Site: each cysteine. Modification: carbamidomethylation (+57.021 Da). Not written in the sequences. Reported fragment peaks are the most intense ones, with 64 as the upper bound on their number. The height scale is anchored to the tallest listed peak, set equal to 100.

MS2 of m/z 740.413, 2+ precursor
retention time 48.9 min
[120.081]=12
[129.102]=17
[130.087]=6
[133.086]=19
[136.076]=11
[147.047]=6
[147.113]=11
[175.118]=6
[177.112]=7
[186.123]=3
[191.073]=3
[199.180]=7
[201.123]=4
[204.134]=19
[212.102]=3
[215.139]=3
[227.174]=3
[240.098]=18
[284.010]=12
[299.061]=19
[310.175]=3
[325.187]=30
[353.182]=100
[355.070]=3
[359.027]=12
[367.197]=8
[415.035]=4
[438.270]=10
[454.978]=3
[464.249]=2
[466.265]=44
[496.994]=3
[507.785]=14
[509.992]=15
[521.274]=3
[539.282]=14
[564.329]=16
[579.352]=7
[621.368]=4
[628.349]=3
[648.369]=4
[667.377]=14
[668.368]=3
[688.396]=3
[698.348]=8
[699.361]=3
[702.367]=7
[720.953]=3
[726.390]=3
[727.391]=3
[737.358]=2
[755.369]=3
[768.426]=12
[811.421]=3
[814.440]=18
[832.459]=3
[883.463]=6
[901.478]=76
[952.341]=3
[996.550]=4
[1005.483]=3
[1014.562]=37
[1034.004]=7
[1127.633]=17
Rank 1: [Gln->pyro-Glu]-QQILLSFKTAYGK
Probability: 99%
Alternatives: n/a
Modifications: cyclisation to pyroglutamate on the N-terminus; Monoisotopic mass: 1478.8133 Da; Backbone bonds with an ion: 10 of 12; Organism: Homo sapiens; Neutral mass: 1478.811 Da
Peak annotations: 353.182 = b3; 901.478 = y8; 466.265 = b4; 1014.562 = y9; 325.187 = a3; 204.134 = y2; 240.098 = b2; 814.440 = y7; 129.102 = y1-H2O; 564.329 = y10²⁺; 539.282 = y5; 667.377 = y6; 507.785 = y9²⁺; 120.081 = Imm-F; 136.076 = Imm-Y; 147.113 = y1; 438.270 = a4; 367.197 = y3; 579.352 = b5; 199.180 = IL-CO internal; 883.463 = y8-H2O; 130.087 = y1-NH3; 201.123 = LS internal; 648.369 = b6-H2O; 996.550 = y9-H2O; 521.274 = y5-H2O; 186.123 = y2-H2O; 212.102 = a2; 227.174 = IL internal; 464.249 = SFKT internal

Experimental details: The sample derives from Homo sapiens. The protease here was trypsin. Ions fragmented via HCD.